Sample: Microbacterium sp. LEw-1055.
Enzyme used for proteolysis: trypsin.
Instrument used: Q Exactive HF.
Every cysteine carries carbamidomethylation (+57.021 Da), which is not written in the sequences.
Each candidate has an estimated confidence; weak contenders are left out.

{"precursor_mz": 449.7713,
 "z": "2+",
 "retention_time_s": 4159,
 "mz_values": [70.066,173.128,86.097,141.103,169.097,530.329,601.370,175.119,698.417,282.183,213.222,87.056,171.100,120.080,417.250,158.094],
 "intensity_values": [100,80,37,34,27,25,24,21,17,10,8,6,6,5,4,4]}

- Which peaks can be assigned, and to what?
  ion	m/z
y1	175.119
y3	417.250
y4	530.329
y5	601.370
y6	698.417
y1-NH3	158.094
a2	173.128
int PA-CO	141.103
int PA	169.097
int LPA	282.183
immonium P	70.066
immonium L/I	86.097

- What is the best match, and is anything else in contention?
  * SLPALLER - 99%

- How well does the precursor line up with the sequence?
  Referenced to the computed m/z of 449.7715, the error is -0.4 ppm.

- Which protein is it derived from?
  Uncharacterized protein (NS220_03615, A0A147EZT1, Microbacterium testaceum), residues 33 to 40; number of other genes with the same peptide: 2.